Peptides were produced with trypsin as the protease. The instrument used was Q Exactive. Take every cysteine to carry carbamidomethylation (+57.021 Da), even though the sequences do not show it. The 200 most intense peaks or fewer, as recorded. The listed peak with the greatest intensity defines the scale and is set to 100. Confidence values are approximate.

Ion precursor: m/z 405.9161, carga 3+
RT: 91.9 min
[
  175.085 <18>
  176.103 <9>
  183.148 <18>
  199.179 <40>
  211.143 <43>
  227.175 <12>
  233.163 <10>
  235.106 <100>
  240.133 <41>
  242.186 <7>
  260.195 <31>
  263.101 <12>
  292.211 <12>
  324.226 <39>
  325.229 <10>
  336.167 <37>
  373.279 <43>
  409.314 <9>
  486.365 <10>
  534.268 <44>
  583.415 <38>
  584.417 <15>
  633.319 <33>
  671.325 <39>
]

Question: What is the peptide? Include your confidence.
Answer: DFEKLPLLIK
Estimated probability: 99%
Close rivals: none found

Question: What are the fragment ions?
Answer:
183.148  int(LP-CO)
199.179  int(LL-CO)
211.143  int(LP)
227.175  int(LL)
235.106  a(2)
242.186  y(2)-H2O
260.195  y(2)
263.101  b(2)
292.211  y(5)++
324.226  int(LPL)
325.229  int(LPL) iso1
373.279  y(3)
486.365  y(4)
583.415  y(5)
584.417  y(5) iso1
633.319  b(5)

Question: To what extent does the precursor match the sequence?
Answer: Error -0.8 ppm vs. calculated m/z 405.9164.

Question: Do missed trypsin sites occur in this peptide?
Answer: Total missed: 1 (after K4).

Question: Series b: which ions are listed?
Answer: b2 and b5.